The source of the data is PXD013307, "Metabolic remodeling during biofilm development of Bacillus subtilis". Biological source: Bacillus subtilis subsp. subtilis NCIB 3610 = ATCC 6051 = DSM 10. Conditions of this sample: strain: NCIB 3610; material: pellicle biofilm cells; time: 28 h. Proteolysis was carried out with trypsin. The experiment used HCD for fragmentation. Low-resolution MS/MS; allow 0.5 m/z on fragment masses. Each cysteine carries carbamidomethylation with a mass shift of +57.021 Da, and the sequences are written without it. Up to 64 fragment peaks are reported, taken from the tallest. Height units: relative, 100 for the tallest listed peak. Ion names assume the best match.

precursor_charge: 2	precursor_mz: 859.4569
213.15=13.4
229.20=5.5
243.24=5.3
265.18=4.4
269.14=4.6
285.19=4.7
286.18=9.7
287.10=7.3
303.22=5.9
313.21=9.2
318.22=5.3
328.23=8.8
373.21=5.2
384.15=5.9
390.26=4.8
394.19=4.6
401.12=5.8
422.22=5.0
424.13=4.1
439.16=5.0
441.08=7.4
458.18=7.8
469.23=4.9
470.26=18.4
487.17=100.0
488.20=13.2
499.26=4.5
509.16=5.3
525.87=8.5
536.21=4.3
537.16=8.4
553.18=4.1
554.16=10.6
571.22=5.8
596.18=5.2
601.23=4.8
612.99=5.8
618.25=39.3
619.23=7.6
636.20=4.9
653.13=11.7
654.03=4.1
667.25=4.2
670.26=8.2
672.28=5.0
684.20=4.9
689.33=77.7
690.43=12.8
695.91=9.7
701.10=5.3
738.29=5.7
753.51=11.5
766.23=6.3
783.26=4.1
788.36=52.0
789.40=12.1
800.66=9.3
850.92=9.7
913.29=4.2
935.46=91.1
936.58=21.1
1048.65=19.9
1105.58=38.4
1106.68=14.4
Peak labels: {"213.15": "b(2)", "285.19": "y(2)-18", "286.18": "y(2)-17", "303.22": "y(2)", "328.23": "b(3)", "373.21": "y(3)-17", "390.26": "y(3)", "469.23": "y(4)-18", "470.26": "y(4)-17", "487.17": "y(4)", "488.20": "y(4)+i", "499.26": "b(5)", "596.18": "b(6)-17", "601.23": "y(5)-17", "618.25": "y(5)", "619.23": "y(5)+i", "653.13": "b(7)-17", "654.03": "b(7)-17+i", "670.26": "b(7)", "672.28": "y(6)-17", "689.33": "y(6)", "690.43": "y(6)+i", "695.91": "y(13)^2", "753.51": "y(14)^2", "766.23": "b(8)-17", "783.26": "b(8)", "788.36": "y(7)", "789.40": "y(7)+i", "935.46": "y(8)", "936.58": "y(8)+i", "1048.65": "y(9)", "1105.58": "y(10)", "1106.68": "y(10)+i"}
Match: VIDGNNGLFVAMPSKR
Confidence: 99%
Mods: none
Molecular formula: C75H124N22O22S
Calculated monoisotopic mass: 1716.8981 Da
Error: +0.7 ppm
Matched intensity: 78%
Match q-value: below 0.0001
Protein match: Putative septation protein SpoVG (spoVG, P28015)
Location: 36-51
Protein's organism: Bacillus subtilis
Observed mass: 1716.899 Da